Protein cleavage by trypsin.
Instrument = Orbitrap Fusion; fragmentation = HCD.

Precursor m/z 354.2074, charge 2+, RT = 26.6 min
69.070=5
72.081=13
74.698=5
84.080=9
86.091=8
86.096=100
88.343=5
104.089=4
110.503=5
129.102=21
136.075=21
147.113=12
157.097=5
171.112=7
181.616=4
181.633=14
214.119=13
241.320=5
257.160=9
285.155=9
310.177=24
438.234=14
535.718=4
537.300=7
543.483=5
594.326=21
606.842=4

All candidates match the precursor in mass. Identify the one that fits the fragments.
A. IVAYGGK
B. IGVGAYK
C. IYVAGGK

It's B: IGVGAYK.

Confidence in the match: 98%
Annotated peaks: 72.081: V immonium | 84.080: K-NH3 immonium | 86.096: L/I immonium | 129.102: y1-H2O | 136.075: Y immonium | 147.113: y1 | 157.097: internal GV | 171.112: b2 | 214.119: internal GVG | 285.155: internal GVGA | 310.177: y2 | 438.234: y4 | 537.300: y5 | 594.326: y6